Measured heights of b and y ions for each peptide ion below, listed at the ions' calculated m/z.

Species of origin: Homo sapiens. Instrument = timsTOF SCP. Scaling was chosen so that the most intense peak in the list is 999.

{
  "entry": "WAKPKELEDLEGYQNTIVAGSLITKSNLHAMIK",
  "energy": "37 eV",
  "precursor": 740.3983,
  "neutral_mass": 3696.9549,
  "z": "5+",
  "mz_values": [1210.647, 1142.635, 1122.071, 913.492, 844.420, 841.985, 826.460, 792.451, 780.391, 756.932, 698.859, 684.905, 670.348, 605.827, 571.821, 549.285, 427.250],
  "intensity_values": [111, 247, 863, 789, 974, 913, 222, 123, 395, 777, 728, 395, 999, 617, 888, 814, 419],
  "assignment": ["b10", "y10", "b20(2+)", "y8", "b14(2+)", "y16(2+)", "y7", "y15(2+)", "b13(2+)", "y14(2+)", "b12(2+)", "y12(2+)", "b11(2+)", "b10(2+)", "y10(2+)", "b9(2+)", "b7(2+)"]
}

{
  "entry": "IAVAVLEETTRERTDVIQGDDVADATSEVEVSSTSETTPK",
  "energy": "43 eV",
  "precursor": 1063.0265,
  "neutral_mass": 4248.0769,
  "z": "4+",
  "mz_values": [1493.236, 1264.627, 1036.516, 1013.052, 949.023, 937.447, 892.481, 850.415, 842.947, 763.383, 662.336, 575.304, 454.302, 355.234, 244.166],
  "intensity_values": [88, 225, 568, 715, 617, 215, 813, 215, 999, 284, 490, 225, 431, 421, 529],
  "assignment": ["b28(2+)", "y12", "y10", "b18(2+)", "b17(2+)", "y9", "b16(2+)", "y8", "b15(2+)", "y7", "y6", "y5", "b5", "b4", "y2"]
}

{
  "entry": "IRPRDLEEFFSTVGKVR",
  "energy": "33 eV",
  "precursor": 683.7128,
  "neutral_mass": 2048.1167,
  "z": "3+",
  "mz_values": [1009.543, 893.520, 890.473, 880.500, 795.917, 746.452, 746.383, 558.372, 523.346, 505.275, 459.304],
  "intensity_values": [252, 648, 670, 307, 790, 428, 933, 999, 724, 900, 285],
  "assignment": ["b8", "y8", "y15(2+)", "b7", "b13(2+)", "y7", "b12(2+)", "y5", "b4", "b8(2+)", "y4"]
}